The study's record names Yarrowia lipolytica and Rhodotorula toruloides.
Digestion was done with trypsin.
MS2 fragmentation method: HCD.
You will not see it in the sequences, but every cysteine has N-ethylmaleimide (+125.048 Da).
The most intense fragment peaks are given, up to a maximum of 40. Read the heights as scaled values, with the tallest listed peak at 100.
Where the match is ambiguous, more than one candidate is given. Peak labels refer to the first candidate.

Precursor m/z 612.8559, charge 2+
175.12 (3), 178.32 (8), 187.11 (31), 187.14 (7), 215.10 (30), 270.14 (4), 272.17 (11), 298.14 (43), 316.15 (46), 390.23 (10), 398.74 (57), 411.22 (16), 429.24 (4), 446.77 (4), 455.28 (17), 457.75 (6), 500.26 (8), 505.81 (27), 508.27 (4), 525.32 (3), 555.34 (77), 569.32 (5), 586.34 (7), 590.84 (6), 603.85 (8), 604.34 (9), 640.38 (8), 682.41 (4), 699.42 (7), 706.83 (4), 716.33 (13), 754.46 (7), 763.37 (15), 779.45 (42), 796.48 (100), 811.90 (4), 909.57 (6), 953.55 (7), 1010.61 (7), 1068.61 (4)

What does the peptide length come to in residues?
The peptide is 11 residues long.

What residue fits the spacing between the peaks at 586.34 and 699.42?
The spacing of 113.08 matches leucine or isoleucine (L/I), whose residue mass is 113.08.

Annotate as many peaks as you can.
175.12	y1
187.11	a2
215.10	b2
272.17	y2
298.14	b3-H2O
316.15	b3
390.23	y7-NH3 2+
398.74	y7 2+
411.22	b4-H2O
429.24	b4
446.77	y8-NH3 2+
455.28	y8 2+
505.81	y9 2+
508.27	b5-H2O
555.34	y10 2+
569.32	y5-NH3
586.34	y5
603.85	prec-H2O 2+
604.34	prec-NH3 2+
682.41	y6-NH3
699.42	y6
779.45	y7-NH3
796.48	y7
909.57	y8
953.55	b9
1010.61	y9

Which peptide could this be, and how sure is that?
DVTLPLSARPR
Estimated probability: 99%

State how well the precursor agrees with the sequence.
Taking 612.8566 as the calculated m/z, the error equals -1.1 ppm.

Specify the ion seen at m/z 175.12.
The ion at m/z 175.12 is y1, corresponding to the last residue (R), charge 1+.